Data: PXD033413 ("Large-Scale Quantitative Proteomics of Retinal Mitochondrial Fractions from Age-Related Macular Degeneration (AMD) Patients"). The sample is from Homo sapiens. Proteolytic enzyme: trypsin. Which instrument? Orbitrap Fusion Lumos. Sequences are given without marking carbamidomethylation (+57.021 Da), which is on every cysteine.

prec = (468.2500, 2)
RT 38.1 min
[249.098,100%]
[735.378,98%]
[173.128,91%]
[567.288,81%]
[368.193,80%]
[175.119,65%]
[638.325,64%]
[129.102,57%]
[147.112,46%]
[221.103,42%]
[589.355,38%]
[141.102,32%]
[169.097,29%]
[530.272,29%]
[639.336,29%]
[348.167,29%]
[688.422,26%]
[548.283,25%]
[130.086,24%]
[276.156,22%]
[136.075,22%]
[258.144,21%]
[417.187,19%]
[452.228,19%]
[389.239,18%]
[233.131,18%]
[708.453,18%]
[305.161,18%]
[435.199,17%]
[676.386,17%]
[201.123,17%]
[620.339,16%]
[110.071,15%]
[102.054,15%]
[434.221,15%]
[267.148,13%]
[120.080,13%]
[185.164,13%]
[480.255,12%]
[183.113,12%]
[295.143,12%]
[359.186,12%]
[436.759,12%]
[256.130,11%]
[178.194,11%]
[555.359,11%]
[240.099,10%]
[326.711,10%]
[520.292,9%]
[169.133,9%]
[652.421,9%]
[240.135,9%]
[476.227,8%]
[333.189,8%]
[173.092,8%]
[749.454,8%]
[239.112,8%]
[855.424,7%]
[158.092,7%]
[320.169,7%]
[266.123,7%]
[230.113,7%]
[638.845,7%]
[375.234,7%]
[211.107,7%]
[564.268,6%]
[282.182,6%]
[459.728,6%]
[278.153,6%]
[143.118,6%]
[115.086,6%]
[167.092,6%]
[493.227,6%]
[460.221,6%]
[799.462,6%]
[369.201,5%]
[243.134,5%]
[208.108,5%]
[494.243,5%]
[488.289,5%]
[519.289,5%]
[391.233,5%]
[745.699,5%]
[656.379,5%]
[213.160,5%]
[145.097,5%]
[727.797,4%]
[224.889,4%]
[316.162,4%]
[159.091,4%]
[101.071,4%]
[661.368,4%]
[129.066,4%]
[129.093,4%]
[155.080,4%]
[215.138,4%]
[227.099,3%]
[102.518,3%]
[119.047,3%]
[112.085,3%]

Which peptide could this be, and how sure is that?
1) SIPASFGTR (prob. 0.99)

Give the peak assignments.
y1 (175.12) | y3 (333.19) | y4 (480.26) | y5 (567.29) | y6 (638.33) | y7 (735.38) | y7++ (368.19) | b2 (201.12) | y1-NH3 (158.09) | y3-NH3 (316.16) | y7-H2O++ (359.19) | b2-H2O (183.11) | a2 (173.13) | int. PAS (256.13) | int. IPA (282.18) | int. PASFG (460.22) | imm(R-NH3) (112.09) | imm(F) (120.08)

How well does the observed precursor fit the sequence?
theoretical_mz=468.2509; error=-1.9 ppm.